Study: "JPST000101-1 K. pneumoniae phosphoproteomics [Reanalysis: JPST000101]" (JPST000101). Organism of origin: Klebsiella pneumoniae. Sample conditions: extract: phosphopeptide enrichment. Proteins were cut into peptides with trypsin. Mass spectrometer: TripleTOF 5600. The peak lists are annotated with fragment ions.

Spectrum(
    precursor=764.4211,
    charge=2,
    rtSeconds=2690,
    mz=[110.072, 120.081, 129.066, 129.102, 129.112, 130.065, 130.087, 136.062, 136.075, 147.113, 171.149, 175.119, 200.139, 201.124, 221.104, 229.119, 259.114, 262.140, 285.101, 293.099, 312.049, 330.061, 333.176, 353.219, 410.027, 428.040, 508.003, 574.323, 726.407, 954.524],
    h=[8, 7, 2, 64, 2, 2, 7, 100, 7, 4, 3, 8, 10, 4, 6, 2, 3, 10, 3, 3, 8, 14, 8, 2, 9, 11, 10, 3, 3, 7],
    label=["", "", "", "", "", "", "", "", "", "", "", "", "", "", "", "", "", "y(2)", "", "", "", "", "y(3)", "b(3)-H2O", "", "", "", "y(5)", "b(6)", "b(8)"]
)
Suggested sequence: KLEQNILDLQAKD
Probability correct: 90%
Monoisotopic mass: 1526.8304 Da
Matched intensity: 10%
Order taken from the database: K1-I6, L7-D8, L9-Q10, K12-D13